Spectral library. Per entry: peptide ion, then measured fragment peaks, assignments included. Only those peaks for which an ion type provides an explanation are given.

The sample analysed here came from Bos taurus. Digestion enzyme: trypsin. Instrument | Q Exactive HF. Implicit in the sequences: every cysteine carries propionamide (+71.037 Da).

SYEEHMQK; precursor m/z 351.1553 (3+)
74.06 : 0.062 y1++
84.04 : 0.160 E-H2O immonium
84.08 : 0.577 K-NH3 immonium
101.07 : 0.046 Q immonium
102.06 : 0.126 E immonium
110.07 : 0.202 H immonium
129.10 : 1.000 y1-H2O+
130.09 : 0.170 y1-NH3+
136.08 : 0.571 Y immonium
147.11 : 0.206 y1+
223.11 : 0.839 a2+
258.15 : 0.077 y2-NH3+
272.14 : 0.095 y4++
275.17 : 0.057 y2+
327.66 : 0.054 y5-H2O++
378.14 : 0.181 internal EEH-H2O
392.18 : 0.347 y6-H2O++
396.15 : 0.065 internal EEH
406.21 : 0.139 y3+
482.71 : 0.067 y7++
543.28 : 0.136 y4+
672.31 : 0.081 y5+
801.35 : 0.043 y6+
Confidence in the match: confident, 99%